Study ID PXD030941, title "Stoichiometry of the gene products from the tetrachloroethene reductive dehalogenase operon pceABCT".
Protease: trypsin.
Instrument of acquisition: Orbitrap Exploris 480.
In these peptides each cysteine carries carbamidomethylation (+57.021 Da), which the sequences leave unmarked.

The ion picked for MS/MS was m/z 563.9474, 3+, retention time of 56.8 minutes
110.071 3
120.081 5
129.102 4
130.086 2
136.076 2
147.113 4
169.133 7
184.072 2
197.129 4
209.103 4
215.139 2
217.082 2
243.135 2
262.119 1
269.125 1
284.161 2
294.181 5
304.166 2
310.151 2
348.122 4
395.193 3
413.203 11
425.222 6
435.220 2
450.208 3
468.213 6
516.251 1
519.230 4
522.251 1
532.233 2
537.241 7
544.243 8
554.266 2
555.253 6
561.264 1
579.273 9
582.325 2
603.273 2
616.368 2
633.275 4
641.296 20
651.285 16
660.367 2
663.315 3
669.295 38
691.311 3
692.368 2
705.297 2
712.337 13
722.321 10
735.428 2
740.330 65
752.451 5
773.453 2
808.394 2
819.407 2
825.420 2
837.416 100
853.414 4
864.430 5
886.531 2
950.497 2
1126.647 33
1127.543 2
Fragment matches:
imm(H)	110.071
imm(F)	120.081
y1-H2O	129.102
y1-NH3	130.086
y1	147.113
PV-CO internal	169.133
PV internal	197.129
b2	209.103
SE internal	217.082
b6-H2O++	269.125
PVS internal	284.161
y2	294.181
b3	310.151
SEM internal	348.122
PVSE internal	413.203
y3	425.222
b5-H2O	450.208
b6-H2O	537.241
PVSEM internal	544.243
y4	554.266
b6	555.253
y5	641.296
b7-H2O	651.285
b7	669.295
PVSEMF internal	691.311
a8	712.337
b8-H2O	722.321
b8	740.330
y7-H2O	819.407
a9	825.420
y7	837.416
b9	853.414
y8	950.497
ID: HATGTSNAIPVSEMFK - 0.99
Mods: none
Formula: C73H116N20O24S
Calculated monoisotopic mass: 1688.8192 Da
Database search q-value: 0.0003
Observed mass: 1688.820 Da